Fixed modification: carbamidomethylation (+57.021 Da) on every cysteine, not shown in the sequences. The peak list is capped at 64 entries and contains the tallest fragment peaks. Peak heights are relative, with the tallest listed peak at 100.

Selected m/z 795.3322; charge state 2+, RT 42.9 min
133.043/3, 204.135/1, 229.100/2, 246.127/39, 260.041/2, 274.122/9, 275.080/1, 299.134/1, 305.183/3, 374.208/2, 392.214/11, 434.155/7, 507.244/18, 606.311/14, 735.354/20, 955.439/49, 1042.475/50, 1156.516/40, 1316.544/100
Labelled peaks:
204.135 → y2
305.183 → y3
392.214 → y4
507.244 → y5
606.311 → y6
735.354 → y7
955.439 → y9
1042.475 → y10
1156.516 → y11
1316.544 → y12
274.122 → b2
434.155 → b3
374.208 → y4-H2O
133.043 → a1
246.127 → a2
275.080 → CN internal
Best hit: CICNSGYEVDSTGK
Confidence: near certain
Mods: only the fixed ones; Elemental formula: C63H100N18O26S2; Monoisotopic mass: 1588.6498 Da; Share of listed intensity explained: 99%; Bonds covered: 10 of 13; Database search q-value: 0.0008; Protein: Fibrillin-1 (FBN1, P35555)

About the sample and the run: The origin of the sample is Homo sapiens. Sample conditions: clinical group: ovarian cancer metastasis; extract: ECM enrichment, urea solubilization, trypsin digest. Protease used: trypsin. Spectrometer: Q Exactive.